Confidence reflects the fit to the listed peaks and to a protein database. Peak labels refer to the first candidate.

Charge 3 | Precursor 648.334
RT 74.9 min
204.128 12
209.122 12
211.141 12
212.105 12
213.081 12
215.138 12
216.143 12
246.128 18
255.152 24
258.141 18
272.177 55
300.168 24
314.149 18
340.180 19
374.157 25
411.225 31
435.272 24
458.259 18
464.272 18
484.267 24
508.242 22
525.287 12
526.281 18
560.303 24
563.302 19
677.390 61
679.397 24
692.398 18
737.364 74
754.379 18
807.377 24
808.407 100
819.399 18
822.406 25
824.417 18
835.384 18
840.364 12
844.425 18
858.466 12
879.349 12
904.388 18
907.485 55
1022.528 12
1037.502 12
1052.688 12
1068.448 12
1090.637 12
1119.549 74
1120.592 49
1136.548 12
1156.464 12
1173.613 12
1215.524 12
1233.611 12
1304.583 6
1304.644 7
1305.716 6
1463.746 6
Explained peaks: 435.272: y3 +FLR; 808.407: y6 +MNQ; 907.485: y7 +V; 1022.528: y8 +D; 1119.549: y9 +P; 1233.611: y10 +N; 1304.644: y11 +A; 822.406: y14^2 +PLE; 300.168: b2 +WL; 824.417: b7; 272.177: a2; 411.225: internal PLEA
Leading candidate: WLPLEANPDVMNQFLR, probability 99%
Molecular formula: C89H135N23O24S | Source protein: Ubiquitin carboxyl-terminal hydrolase (GSONMT00049923001, A0A060XXZ0) | Location: 6-21 | Organism: Oncorhynchus mykiss | Precursor neutral mass: 1941.980 Da | Stretches of unproven order: W1-L2, P3-E5, M11-Q13, F14-R16

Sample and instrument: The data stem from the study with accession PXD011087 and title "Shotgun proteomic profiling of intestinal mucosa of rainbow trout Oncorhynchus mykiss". Origin (species): Oncorhynchus mykiss. Sample details: material: posterior intestinal mucosa; treatment: mock exposure (sterile tryptic soya broth); time: 3 days post exposure; extract: FASP tryptic digest. The sample was digested using trypsin. Spectra were acquired on TripleTOF 5600.